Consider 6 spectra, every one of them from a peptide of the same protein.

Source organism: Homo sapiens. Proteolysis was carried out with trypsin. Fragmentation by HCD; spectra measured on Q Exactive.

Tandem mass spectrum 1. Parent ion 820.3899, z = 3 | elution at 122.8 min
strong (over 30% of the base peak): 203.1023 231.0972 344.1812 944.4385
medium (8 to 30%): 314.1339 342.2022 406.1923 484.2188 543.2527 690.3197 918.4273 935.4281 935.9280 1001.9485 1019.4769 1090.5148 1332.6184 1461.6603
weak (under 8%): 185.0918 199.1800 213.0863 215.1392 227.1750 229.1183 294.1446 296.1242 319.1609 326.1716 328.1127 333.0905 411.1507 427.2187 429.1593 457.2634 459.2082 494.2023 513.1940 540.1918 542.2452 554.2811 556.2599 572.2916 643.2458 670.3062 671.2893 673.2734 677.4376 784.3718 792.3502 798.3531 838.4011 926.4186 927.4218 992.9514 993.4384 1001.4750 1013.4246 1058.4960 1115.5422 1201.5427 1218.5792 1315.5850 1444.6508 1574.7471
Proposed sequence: TEILDPDTLENQATVEFHSGDK (confidence 0.99)
Fragment assignments:
| m/z | ion |
|---|---|
| 199.1800 | IL-CO internal |
| 203.1023 | a2 |
| 213.0863 | b2-H2O |
| 215.1392 | TL internal |
| 227.1750 | IL internal |
| 229.1183 | LD internal |
| 231.0972 | b2 |
| 296.1242 | PDT-H2O internal |
| 314.1339 | PDT internal |
| 319.1609 | y3 |
| 326.1716 | b3-H2O |
| 328.1127 | DPD internal |
| 342.2022 | ILD internal |
| 344.1812 | b3 |
| 406.1923 | y4 |
| 427.2187 | PDTL internal |
| 429.1593 | DPDT internal |
| 457.2634 | b4 |
| 459.2082 | DTLE internal |
| 543.2527 | y5 |
| 554.2811 | b5-H2O |
| 556.2599 | PDTLE internal |
| 572.2916 | b5 |
| 670.3062 | PDTLEN internal |
| 690.3197 | y6 |
| 784.3718 | b7 |
| 838.4011 | y15++ |
| 918.4273 | y8 |
| 935.4281 | y17-H2O++ |
| 935.9280 | y17-NH3++ |
| 944.4385 | y17++ |
| 992.9514 | y18-H2O++ |
| 993.4384 | y18-NH3++ |
| 1001.4750 | y9-H2O |
| 1001.9485 | y18++ |
| 1019.4769 | y9 |
| 1058.4960 | y19++ |
| 1090.5148 | y10 |
| 1201.5427 | y11-NH3 |
| 1218.5792 | y11 |
| 1315.5850 | y12-NH3 |
| 1332.6184 | y12 |
| 1461.6603 | y13 |
| 1574.7471 | y14 |

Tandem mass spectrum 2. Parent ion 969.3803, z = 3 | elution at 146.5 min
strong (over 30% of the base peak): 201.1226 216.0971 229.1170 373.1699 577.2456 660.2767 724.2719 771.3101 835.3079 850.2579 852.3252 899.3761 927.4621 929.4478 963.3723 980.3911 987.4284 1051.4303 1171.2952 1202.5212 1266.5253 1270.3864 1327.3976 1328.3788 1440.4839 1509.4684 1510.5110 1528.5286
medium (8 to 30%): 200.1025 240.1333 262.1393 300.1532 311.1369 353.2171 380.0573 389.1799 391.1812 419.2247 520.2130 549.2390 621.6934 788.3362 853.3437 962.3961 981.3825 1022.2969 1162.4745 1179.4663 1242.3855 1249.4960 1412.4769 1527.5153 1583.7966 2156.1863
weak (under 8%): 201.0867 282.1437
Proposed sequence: C[Methylthio]DDWFHGDC[Methylthio]VGLSLSQAQQM[Oxidation]GEEDK (confidence 0.99)
Fragment assignments:
| m/z | ion |
|---|---|
| 200.1025 | QA internal |
| 201.1226 | LS internal |
| 216.0971 | SQ internal |
| 262.1393 | y2 |
| 373.1699 | y3-H2O |
| 380.0573 | b3 |
| 391.1812 | y3 |
| 577.2456 | y5 |
| 724.2719 | y6 |
| 788.3362 | y7-CH4SO |
| 835.3079 | y7-NH3 |
| 850.2579 | b6 |
| 852.3252 | y7 |
| 962.3961 | y8-H2O |
| 963.3723 | p-H2O+++ |
| 980.3911 | y8 |
| 1022.2969 | b8 |
| 1051.4303 | y9 |
| 1162.4745 | y10-NH3 |
| 1171.2952 | b9 |
| 1202.5212 | y11-CH4SO |
| 1242.3855 | a10 |
| 1249.4960 | y11-NH3 |
| 1266.5253 | y11 |
| 1270.3864 | b10 |
| 1327.3976 | b11 |
| 1412.4769 | a12 |
| 1440.4839 | b12 |
| 1527.5153 | b13 |
| 1528.5286 | b13 M+1 |

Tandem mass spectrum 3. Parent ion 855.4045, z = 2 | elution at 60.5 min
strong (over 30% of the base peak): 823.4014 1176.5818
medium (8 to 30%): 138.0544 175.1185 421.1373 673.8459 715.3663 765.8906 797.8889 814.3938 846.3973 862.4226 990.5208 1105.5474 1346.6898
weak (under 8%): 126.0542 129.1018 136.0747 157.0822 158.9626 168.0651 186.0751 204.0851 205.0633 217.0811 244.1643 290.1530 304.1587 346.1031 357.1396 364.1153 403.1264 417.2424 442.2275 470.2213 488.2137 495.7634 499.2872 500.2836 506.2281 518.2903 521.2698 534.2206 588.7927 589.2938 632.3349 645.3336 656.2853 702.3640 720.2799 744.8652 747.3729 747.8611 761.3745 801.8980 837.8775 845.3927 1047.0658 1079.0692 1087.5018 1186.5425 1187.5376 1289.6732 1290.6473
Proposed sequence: DTM[Oxidation]GIADKTENTLER (confidence 0.99)
Fragment assignments:
| m/z | ion |
|---|---|
| 175.1185 | y1 |
| 205.0633 | M[Oxidation]G internal |
| 217.0811 | b2 |
| 304.1587 | y2 |
| 346.1031 | b3-H2O |
| 357.1396 | b4-CH4SO |
| 364.1153 | b3 |
| 403.1264 | b4-H2O |
| 417.2424 | y3 |
| 421.1373 | b4 |
| 470.2213 | b5-CH4SO |
| 495.7634 | y8++ |
| 500.2836 | y4-H2O |
| 506.2281 | a5 |
| 518.2903 | y4 |
| 534.2206 | b5 |
| 588.7927 | y10++ |
| 589.2938 | y10++ M+1 |
| 632.3349 | y5 |
| 645.3336 | y11++ |
| 656.2853 | b7-CH4SO |
| 673.8459 | y12++ |
| 715.3663 | y13-CH4SO++ |
| 720.2799 | b7 |
| 747.3729 | y13++ |
| 761.3745 | y6 |
| 765.8906 | y14-CH4SO++ |
| 797.8889 | y14++ |
| 823.4014 | p-CH4SO++ |
| 845.3927 | y7-NH3 |
| 846.3973 | p-H2O++ |
| 862.4226 | y7 |
| 990.5208 | y8 |
| 1105.5474 | y9 |
| 1176.5818 | y10 |
| 1289.6732 | y11 |
| 1346.6898 | y12 |

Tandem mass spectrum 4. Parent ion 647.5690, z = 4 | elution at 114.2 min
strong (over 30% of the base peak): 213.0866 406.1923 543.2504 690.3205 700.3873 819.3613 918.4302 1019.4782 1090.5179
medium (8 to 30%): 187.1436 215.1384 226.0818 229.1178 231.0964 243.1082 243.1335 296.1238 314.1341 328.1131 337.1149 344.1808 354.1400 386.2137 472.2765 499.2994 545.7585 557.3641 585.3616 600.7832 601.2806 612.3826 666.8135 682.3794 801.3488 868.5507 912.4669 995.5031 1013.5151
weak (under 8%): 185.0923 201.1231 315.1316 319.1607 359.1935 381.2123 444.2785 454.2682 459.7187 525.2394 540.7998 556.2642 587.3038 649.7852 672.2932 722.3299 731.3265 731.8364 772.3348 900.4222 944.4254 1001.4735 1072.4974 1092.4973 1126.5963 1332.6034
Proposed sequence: KTEILDPDTLENQATVEFHSGDK (confidence 0.99)
Fragment assignments:
| m/z | ion |
|---|---|
| 185.0923 | DP-CO internal |
| 187.1436 | TL-CO internal |
| 201.1231 | TV internal |
| 213.0866 | DP internal |
| 215.1384 | TL internal |
| 229.1178 | LD internal |
| 231.0964 | TE internal |
| 243.1082 | NQ internal |
| 243.1335 | EI internal |
| 296.1238 | PDT-H2O internal |
| 314.1341 | PDT internal |
| 319.1607 | y3 |
| 328.1131 | DPD internal |
| 344.1808 | TEI internal |
| 359.1935 | b3 |
| 406.1923 | y4 |
| 444.2785 | a4 |
| 454.2682 | b4-H2O |
| 459.7187 | y8++ |
| 472.2765 | b4 |
| 525.2394 | y5-H2O |
| 543.2504 | y5 |
| 545.7585 | y10++ |
| 556.2642 | PDTLE internal |
| 557.3641 | a5 |
| 585.3616 | b5 |
| 600.7832 | y11-H2O++ |
| 601.2806 | y11-NH3++ |
| 666.8135 | y12++ |
| 682.3794 | b6-H2O |
| 690.3205 | y6 |
| 700.3873 | b6 |
| 722.3299 | y13-H2O++ |
| 731.3265 | y13++ |
| 801.3488 | y7-H2O |
| 819.3613 | y7 |
| 900.4222 | y8-H2O |
| 912.4669 | b8 |
| 918.4302 | y8 |
| 995.5031 | b9-H2O |
| 1001.4735 | y9-H2O |
| 1013.5151 | b9 |
| 1019.4782 | y9 |
| 1072.4974 | y10-H2O |
| 1090.5179 | y10 |
| 1126.5963 | b10 |
| 1332.6034 | y12 |

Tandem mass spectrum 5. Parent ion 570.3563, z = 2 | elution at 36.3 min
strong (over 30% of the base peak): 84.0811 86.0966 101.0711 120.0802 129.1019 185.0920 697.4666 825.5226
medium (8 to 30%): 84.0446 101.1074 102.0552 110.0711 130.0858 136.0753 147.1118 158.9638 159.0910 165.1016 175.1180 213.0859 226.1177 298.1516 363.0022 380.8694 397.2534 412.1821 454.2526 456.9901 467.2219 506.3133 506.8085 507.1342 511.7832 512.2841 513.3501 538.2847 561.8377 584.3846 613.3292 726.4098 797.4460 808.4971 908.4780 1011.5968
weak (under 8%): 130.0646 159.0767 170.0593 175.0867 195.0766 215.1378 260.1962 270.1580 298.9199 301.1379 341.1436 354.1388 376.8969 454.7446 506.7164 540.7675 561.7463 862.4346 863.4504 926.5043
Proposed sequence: KWQLAPLRK (confidence 0.99)
Fragment assignments:
| m/z | ion |
|---|---|
| 84.0446 | imm(Q-NH3) |
| 84.0811 | imm(K-NH3) |
| 86.0966 | imm(L/I) |
| 101.0711 | imm(Q) |
| 101.1074 | a1 |
| 129.1019 | y1-H2O |
| 130.0858 | y1-NH3 |
| 147.1118 | y1 |
| 159.0910 | imm(W) |
| 298.1516 | b2-NH3 |
| 506.3133 | y8++ |
| 513.3501 | y4 |
| 561.8377 | p-NH3++ |
| 584.3846 | y5 |
| 697.4666 | y6 |
| 808.4971 | y7-NH3 |
| 825.5226 | y7 |
| 1011.5968 | y8 |

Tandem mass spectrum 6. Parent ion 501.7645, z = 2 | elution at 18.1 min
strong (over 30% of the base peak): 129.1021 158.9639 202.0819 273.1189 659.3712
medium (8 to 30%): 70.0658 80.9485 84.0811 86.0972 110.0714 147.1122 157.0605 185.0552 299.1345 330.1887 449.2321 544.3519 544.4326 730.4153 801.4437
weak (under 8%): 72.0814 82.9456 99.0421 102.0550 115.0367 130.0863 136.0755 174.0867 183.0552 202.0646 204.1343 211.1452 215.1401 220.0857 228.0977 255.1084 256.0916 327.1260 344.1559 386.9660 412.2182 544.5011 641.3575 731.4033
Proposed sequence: SNAAPLSNTK (confidence 0.99)
Fragment assignments:
| m/z | ion |
|---|---|
| 70.0658 | imm(P) |
| 84.0811 | imm(K-NH3) |
| 86.0972 | imm(L/I) |
| 129.1021 | y1-H2O |
| 130.0863 | y1-NH3 |
| 147.1122 | y1 |
| 174.0867 | a2 |
| 185.0552 | b2-NH3 |
| 202.0819 | b2 |
| 211.1452 | PL internal |
| 255.1084 | b3-H2O |
| 256.0916 | b3-NH3 |
| 273.1189 | b3 |
| 327.1260 | b4-NH3 |
| 330.1887 | y6++ |
| 344.1559 | b4 |
| 412.2182 | PLSN internal |
| 449.2321 | y4 |
| 641.3575 | y6-H2O |
| 659.3712 | y6 |
| 730.4153 | y7 |
| 801.4437 | y8 |

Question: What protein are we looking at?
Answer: PHD finger protein 3 (PHF3, Q92576).